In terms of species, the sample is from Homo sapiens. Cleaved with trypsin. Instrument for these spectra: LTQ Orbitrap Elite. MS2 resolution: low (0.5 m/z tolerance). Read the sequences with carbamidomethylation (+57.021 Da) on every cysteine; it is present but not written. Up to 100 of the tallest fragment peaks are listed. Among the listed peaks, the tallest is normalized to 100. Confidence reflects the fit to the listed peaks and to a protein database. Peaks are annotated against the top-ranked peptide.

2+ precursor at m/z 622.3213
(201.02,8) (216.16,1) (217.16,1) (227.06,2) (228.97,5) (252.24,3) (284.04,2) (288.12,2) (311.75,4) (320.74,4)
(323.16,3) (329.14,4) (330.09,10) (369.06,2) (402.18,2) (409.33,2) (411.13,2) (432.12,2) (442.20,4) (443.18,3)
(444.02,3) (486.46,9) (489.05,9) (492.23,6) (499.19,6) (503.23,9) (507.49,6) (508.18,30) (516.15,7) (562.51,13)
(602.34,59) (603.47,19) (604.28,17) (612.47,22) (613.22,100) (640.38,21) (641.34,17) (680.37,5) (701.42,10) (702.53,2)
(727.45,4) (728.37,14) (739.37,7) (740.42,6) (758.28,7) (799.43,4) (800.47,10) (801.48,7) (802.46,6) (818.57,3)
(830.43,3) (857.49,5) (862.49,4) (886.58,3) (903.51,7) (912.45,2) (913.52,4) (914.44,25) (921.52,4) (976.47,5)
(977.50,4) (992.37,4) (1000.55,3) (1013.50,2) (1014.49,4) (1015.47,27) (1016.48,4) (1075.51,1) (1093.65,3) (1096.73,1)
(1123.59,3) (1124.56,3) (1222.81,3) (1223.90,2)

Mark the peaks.
201.02 = a2 | 228.97 = b2 | 252.24 = y2 | 323.16 = y3 | 330.09 = b3 | 508.18 = y9²⁺ | 516.15 = b5 | 613.22 = precursor-H2O²⁺ | 728.37 = y6 | 758.28 = b7 | 857.49 = y7 | 903.51 = b8-H2O | 914.44 = y8 | 921.52 = b8 | 992.37 = b9 | 1015.47 = y9 | 1016.48 = y9 13C | 1075.51 = b10-H2O

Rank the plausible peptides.
DLTGELEYATK[Label:2H(4)], 99%

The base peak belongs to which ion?
m/z 613.22 corresponds to precursor-H2O²⁺, i.e. the whole peptide after loss of water.

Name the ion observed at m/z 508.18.
Peak at m/z 508.18, assigned y9²⁺: the last 9 residues (TGELEYATK), charge 2+.

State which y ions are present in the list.
y2, y3, y6, y7, y8 and y9.